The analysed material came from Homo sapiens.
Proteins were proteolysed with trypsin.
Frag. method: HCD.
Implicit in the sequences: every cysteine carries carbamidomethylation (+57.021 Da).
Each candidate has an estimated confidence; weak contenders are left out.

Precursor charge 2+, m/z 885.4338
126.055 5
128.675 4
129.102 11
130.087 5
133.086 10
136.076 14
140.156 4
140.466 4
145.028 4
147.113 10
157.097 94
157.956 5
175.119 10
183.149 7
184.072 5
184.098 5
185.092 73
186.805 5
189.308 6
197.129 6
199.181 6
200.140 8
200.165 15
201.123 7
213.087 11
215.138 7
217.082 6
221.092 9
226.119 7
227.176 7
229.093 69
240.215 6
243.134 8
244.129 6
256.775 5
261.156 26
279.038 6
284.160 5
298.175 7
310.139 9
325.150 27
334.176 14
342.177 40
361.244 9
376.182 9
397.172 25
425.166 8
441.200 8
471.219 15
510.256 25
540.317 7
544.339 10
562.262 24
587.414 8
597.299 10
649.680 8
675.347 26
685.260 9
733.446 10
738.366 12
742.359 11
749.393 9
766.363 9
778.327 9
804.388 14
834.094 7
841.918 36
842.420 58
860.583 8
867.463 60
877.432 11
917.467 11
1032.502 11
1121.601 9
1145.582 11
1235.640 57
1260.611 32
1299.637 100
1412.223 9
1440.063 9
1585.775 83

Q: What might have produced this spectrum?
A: SPPDIDIDIELWDNK 99%

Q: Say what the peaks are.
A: 157.097: a2, 1585.775: y13, 185.092: b2, 842.420: y14²⁺ 13C, 841.918: y14²⁺, 1260.611: y10, 261.156: y2, 675.347: y5, 397.172: b4, 510.256: b5, 562.262: y4, 804.388: y6, 738.366: b7, 1032.502: y8, 129.102: y1-H2O, 917.467: y7, 1145.582: y9, 147.113: y1, 376.182: y3, 310.139: int(PPD), 441.200: int(PDID), 244.129: y2-NH3, 130.087: y1-NH3